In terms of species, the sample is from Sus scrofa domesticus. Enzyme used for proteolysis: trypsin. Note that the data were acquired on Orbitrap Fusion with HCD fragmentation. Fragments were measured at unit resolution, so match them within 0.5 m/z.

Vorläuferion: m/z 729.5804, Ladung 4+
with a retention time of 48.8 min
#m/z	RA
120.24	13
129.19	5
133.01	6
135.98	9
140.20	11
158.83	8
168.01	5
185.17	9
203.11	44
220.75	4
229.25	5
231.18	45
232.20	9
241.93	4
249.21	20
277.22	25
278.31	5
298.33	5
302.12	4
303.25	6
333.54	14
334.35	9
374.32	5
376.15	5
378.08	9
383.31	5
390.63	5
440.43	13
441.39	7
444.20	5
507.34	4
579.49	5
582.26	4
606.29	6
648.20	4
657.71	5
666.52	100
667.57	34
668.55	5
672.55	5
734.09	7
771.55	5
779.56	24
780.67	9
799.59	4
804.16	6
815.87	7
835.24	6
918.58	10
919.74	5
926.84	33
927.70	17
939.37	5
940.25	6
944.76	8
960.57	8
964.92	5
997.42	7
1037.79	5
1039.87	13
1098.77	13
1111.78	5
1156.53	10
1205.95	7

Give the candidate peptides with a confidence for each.
TEFEVDSDDRSGQYSC(cam)IFLPEHAGR (firm)

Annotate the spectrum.
m/z 303.25: y3
m/z 440.43: y4
m/z 220.75: y4++
m/z 666.52: y6
m/z 779.56: y7
m/z 926.84: y8
m/z 1039.87: y9
m/z 997.42: y17++
m/z 231.18: b2
m/z 378.08: b3
m/z 507.34: b4
m/z 606.29: b5
m/z 734.09: b13++
m/z 203.11: a2
m/z 120.24: immonium F
m/z 135.98: immonium Y
m/z 667.57: y6 isotope
m/z 780.67: y7 isotope
m/z 927.70: y8 isotope

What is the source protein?
Basigin (BSG, A0A0B8RT65), residues 72 to 96.

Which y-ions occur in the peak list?
y3, y4, y6, y7, y8, y9 and y17.

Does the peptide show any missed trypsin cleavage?
The enzyme failed to cut after R10, giving a count of 1.

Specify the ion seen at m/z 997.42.
What appears at m/z 997.42 is y17++, namely the last 17 residues (DRSGQYSCIFLPEHAGR), charge 2+.